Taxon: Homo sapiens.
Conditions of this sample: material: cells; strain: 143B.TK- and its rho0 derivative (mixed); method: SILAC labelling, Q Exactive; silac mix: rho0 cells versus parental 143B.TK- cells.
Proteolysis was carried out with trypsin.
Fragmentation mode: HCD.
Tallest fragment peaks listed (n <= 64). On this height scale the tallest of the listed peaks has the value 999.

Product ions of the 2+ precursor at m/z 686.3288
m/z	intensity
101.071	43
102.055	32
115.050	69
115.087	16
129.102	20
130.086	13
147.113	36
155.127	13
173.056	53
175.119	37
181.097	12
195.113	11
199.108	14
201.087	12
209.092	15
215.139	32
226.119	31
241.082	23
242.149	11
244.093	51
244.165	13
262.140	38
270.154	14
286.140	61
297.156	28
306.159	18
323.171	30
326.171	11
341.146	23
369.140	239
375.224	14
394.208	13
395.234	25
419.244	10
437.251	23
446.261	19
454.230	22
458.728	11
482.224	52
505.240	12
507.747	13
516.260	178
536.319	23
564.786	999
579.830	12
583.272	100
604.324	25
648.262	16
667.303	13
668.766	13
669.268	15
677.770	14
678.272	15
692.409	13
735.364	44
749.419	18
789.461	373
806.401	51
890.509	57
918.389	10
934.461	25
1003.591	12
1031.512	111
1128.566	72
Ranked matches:
  (+43.01)-AEPPQAMNALMR: high, 99%
Modifications: carbamylation on the N-terminus
Chemical formula: C56H94N18O18S2
Calculated monoisotopic mass: 1370.6435 Da
Mass error: -0.3 ppm
Explained intensity: 56%
Backbone bonds with an ion: 10 of 11
Protein: Interleukin enhancer-binding factor 3 (ILF3, Q12906)
Location: 397-408
Organism: Homo sapiens
Neutral mass: 1370.643 Da
Stretches of unproven order: N8-A9
Ion assignments: Q immonium (101.071), E immonium (102.055), b1 (115.050), y1 (175.119), PP internal (195.113), PQ internal (226.119), b2 (244.093), PQA internal (297.156), y2 (306.159), PPQ internal (323.171), b3 (341.146), PPQA internal (394.208), y3 (419.244), y9-NH3++ (507.747), y9++ (516.260), y10++ (564.786), y5 (604.324), y6 (735.364), y7 (806.401), y8 (934.461), y9 (1031.512), y10 (1128.566)